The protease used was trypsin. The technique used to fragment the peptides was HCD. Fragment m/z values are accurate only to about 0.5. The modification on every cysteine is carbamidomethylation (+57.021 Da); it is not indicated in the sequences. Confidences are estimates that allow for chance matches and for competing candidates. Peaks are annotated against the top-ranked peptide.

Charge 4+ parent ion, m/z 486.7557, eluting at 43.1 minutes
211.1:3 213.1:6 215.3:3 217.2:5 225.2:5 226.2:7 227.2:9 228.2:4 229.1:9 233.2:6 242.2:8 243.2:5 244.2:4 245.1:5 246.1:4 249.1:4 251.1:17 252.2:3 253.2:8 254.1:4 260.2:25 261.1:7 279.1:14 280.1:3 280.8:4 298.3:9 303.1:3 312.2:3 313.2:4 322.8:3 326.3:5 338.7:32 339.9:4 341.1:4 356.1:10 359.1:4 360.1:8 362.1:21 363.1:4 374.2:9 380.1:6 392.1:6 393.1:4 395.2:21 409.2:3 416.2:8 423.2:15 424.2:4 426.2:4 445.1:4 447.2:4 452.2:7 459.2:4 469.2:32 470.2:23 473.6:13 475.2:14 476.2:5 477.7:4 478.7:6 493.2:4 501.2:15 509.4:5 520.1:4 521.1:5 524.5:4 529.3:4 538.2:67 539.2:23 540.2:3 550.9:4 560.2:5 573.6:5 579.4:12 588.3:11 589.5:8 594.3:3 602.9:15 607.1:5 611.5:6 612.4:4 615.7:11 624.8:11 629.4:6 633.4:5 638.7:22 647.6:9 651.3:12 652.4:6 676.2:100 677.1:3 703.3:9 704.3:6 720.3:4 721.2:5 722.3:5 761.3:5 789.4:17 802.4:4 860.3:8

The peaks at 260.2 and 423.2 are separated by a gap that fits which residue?
A gap of 163.0 fits tyrosine (Y), residue mass 163.1.

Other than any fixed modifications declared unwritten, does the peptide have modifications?
Modifications to report: none.

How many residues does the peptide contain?
16 residues long.

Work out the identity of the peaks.
260.2: y2 +LK, 423.2: y3 +Y, 538.2: y4 +D, 651.3: y5 +I, 380.1: b3 +ELH, 493.2: b4 +L, 647.6: b11(2+), 475.2: b4-18, 588.3: b5-18, 703.3: b6-18, 602.9: b10-18(2+), 362.1: b3-18 or y6(2+), 424.2: y3 iso1, 476.2: b4-18 iso1, 539.2: y4 iso1, 652.4: y5 iso1

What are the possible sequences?
  ELHLLDKDEEAIDYLK (0.99)

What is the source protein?
SPbeta prophage-derived glycosyltransferase SunS (sunS, O31986), residues 260 to 275.

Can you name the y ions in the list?
y2, y3, y4 and y5.

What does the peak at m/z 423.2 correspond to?
That peak, m/z 423.2, is y3: the last 3 residues (YLK), charge 1+.